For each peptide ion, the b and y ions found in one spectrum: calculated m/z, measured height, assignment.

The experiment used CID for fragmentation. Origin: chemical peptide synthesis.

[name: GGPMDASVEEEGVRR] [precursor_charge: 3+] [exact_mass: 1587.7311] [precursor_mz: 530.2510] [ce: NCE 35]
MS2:
166.114;1% y2++
175.119;16% y1
212.103;8% b3
244.159;2% y4++
308.680;1% y5++
331.220;1% y2
343.143;8% b4
373.201;3% y6++
430.288;6% y3
437.723;8% y7++
458.170;15% b5
487.257;12% y8++
487.310;12% y4
566.291;60% y10++
616.240;3% b7
616.353;3% y5
623.805;100% y11++
689.325;69% y12++
707.817;4% b14++
715.308;1% b8
737.851;56% y13++
745.395;2% y6
766.362;1% y14++
844.351;1% b9
874.438;3% y7
973.393;1% b10
973.506;1% y8
1060.538;1% y9

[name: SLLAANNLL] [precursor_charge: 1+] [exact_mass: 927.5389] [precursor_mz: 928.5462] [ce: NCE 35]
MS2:
314.207;1% b3
359.229;1% y3
385.245;3% b4
456.282;5% b5
473.272;5% y4
544.309;7% y5
570.325;5% b6
615.346;14% y6
684.367;15% b7
728.430;16% y7
797.452;100% b8
841.514;1% y8

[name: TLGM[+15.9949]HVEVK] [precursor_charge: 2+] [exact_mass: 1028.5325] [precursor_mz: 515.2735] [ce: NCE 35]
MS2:
147.113;3% y1
215.139;18% b2
246.181;45% y2
272.160;5% b3
306.179;1% y5++
328.165;1% b6++
375.224;13% y3
379.697;3% y6++
392.687;1% b7++
408.208;98% y7++
419.196;6% b4
442.221;4% b8++
464.750;22% y8++
474.292;21% y4
556.255;6% b5
611.351;16% y5
655.323;15% b6
758.387;5% y6
784.366;75% b7
815.408;100% y7
883.434;30% b8
928.492;1% y8

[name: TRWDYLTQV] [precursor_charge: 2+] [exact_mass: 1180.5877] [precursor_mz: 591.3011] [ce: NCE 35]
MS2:
246.145;12% y2
258.156;4% b2
280.135;1% b4++
347.193;21% y3
418.208;3% b6++
444.235;4% b3
460.277;24% y4
468.732;18% b7++
532.762;100% b8++
559.262;10% b4
623.340;4% y5
722.326;18% b5
738.367;1% y6
835.410;51% b6
924.446;7% y7
936.457;40% b7
1064.516;7% b8
1080.547;1% y8

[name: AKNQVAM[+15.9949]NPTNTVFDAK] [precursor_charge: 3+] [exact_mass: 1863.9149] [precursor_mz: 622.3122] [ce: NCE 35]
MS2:
200.139;10% b2
218.150;29% y2
271.158;1% b5++
290.160;1% y5++
314.182;5% b3
333.177;17% y3
380.195;8% b7++
437.216;23% b8++
442.241;9% b4
448.230;3% y8++
480.245;43% y4
496.756;89% y9++
536.266;67% b10++
541.309;63% b5
553.777;40% y10++
579.314;48% y5
593.288;29% b11++
612.346;54% b6
627.295;9% y11++
643.812;23% b12++
662.814;98% y12++
680.361;45% y6
693.346;29% b13++
712.348;23% y13++
759.382;36% b7
766.880;10% b14++
776.377;13% y14++
794.404;94% y7
824.393;100% b15++
833.399;30% y15++
859.912;14% b16++
873.425;58% b8
895.452;16% y8
897.446;4% y16++
970.477;2% b9
992.505;45% y9
1071.525;4% b10
1106.548;19% y10
1185.568;1% b11
1253.583;1% y11

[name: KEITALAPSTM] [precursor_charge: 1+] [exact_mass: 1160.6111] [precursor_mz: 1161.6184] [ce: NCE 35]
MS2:
338.138;1% y3
371.229;2% b3
435.191;4% y4
472.277;1% b4
506.228;2% y5
543.314;6% b5
619.312;1% y6
656.398;19% b6
690.349;1% y7
727.435;100% b7
791.397;2% y8
824.488;3% b8
904.481;1% y9
911.520;5% b9
1012.567;21% b10
1033.523;1% y10

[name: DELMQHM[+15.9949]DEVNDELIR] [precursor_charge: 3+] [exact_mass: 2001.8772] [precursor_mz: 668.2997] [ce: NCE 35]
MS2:
245.077;16% b2
288.203;8% y2
323.182;1% y5++
358.161;20% b3
377.663;1% b6++
380.203;6% y6++
401.287;11% y3
429.738;7% y7++
451.181;4% b7++
489.201;9% b4
494.259;4% y8++
508.694;7% b8++
530.330;18% y4
551.772;3% y9++
573.216;54% b9++
617.260;8% b5
622.750;72% b10++
625.290;7% y10++
645.357;37% y5
679.771;8% b11++
693.820;22% y11++
737.285;14% b12++
754.319;3% b6
757.849;22% y12++
759.400;100% y6
801.806;13% b13++
823.369;72% y13++
858.348;52% b14++
858.468;52% y7
879.911;93% y14++
901.354;6% b7
914.890;12% b15++
944.432;1% y15++
987.511;5% y8
1016.381;4% b8
1102.537;1% y9
1145.424;16% b9
1244.492;6% b10
1249.573;1% y10
1358.535;1% b11
1473.562;1% b12

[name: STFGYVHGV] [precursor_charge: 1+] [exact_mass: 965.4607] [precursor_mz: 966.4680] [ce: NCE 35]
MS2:
312.167;51% y3
336.155;1% b3
393.177;3% b4
411.235;20% y4
556.240;4% b5
574.298;10% y5
631.320;13% y6
655.309;6% b6
778.388;22% y7
792.367;100% b7
849.389;78% b8
879.436;4% y8